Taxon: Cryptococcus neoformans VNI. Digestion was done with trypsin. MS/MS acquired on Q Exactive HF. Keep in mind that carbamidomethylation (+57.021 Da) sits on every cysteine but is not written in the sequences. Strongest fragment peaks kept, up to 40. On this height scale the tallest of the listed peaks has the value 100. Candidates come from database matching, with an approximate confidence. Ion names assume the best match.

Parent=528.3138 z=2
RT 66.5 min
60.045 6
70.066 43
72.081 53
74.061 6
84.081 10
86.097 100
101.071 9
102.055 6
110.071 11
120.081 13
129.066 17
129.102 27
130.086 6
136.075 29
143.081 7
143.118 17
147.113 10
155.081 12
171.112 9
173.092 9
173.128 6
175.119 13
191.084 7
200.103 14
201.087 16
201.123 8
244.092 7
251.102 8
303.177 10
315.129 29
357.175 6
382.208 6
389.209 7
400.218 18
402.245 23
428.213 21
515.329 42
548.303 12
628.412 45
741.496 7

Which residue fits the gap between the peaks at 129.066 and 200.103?
Peak-to-peak difference 71.037; matches alanine (A), residue mass 71.037.

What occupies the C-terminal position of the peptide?
Arginine, R.

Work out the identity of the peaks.
175.119 is y1, 303.177 is y2, 402.245 is y3, 515.329 is y4, 628.412 is y5, 741.496 is y6, 129.066 is b2, 200.103 is b3, 315.129 is b4, 428.213 is b5, 101.071 is a2, 400.218 is a5, 244.092 is internal GAD, 357.175 is internal GADI, 72.081 is V immonium, 86.097 is L/I immonium

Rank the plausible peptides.
AGADIILVQR
Conf.: 0.99